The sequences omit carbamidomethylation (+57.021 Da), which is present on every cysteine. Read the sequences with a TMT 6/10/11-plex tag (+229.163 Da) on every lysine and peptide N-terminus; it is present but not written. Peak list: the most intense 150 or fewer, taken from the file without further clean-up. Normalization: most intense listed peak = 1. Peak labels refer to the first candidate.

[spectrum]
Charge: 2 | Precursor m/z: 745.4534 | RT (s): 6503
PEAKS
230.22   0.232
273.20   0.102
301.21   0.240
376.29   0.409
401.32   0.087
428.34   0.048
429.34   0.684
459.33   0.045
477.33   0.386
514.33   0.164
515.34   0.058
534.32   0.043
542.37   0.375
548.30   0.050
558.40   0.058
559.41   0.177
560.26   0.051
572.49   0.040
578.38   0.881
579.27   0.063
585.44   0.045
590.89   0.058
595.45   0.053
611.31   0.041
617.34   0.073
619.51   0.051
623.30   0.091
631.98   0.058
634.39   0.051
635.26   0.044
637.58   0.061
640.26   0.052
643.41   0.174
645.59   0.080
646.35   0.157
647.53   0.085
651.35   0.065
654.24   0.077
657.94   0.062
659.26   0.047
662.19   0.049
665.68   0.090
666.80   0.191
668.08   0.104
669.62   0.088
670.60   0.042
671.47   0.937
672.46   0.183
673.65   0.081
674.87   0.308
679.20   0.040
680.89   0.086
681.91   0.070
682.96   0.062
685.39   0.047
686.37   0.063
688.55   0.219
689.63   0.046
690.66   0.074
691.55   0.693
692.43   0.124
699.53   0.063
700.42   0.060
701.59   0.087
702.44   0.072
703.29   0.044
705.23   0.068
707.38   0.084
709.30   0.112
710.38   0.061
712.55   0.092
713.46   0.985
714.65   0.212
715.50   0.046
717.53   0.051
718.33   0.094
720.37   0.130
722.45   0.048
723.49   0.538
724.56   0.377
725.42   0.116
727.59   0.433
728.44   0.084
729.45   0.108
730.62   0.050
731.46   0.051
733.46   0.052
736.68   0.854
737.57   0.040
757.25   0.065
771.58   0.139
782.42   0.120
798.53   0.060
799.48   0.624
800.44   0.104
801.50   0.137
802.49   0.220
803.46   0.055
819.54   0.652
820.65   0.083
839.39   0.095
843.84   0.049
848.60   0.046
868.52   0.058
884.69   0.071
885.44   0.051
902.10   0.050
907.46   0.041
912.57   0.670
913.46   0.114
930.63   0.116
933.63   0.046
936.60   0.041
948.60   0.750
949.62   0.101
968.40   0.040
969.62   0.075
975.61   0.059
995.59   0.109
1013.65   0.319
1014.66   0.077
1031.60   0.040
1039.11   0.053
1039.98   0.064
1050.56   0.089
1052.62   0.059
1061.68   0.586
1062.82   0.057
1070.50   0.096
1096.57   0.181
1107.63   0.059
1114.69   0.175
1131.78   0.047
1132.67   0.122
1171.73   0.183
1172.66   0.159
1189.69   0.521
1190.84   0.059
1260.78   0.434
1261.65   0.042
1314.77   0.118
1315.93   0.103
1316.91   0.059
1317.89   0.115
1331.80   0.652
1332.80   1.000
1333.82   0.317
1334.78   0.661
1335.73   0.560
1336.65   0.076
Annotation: 376.29 y1 | 477.33 y2 | 578.38 y3 | 691.55 y4 | 819.54 y5 | 948.60 y6 | 1061.68 y7 | 1189.69 y8 | 301.21 b1 | 429.34 b2 | 542.37 b3 | 671.47 b4 | 799.48 b5 | 912.57 b6 | 1013.65 b7 | 1114.69 b8 | 459.33 y2-H2O | 801.50 y5-H2O | 802.49 y5-NH3 | 1171.73 y8-H2O | 782.42 b5-NH3 | 995.59 b7-H2O | 1096.57 b8-H2O | 273.20 a1 | 401.32 a2 | 514.33 a3 | 643.41 a4 | 736.68 p-H2O++ | 579.27 y3 isotope | 672.46 b4 isotope | 692.43 y4 isotope | 800.44 b5 isotope | 803.46 y5-NH3 isotope | 820.65 y5 isotope | 913.46 b6 isotope | 949.62 y6 isotope | 1014.66 b7 isotope | 1062.82 y7 isotope | 1190.84 y8 isotope
First choice: AQLEQLTTK - 0.99
PTMs: only the fixed ones | Molecular formula: C60[13C]8H118N14[15N]2O20 | Explained intensity: 47% | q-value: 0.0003 | Source protein: Retinaldehyde-binding protein 1 (Rlbp1, Q9Z275) | Residues: 20-28 | Protein's organism: Mus musculus

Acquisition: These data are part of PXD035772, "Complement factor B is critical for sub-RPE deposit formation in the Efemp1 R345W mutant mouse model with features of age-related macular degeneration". The analysed material came from Mus musculus. The digestion used trypsin. Instrument and fragmentation method: Orbitrap Fusion Lumos, CID. Fragments were measured at unit resolution, so match them within 0.5 m/z.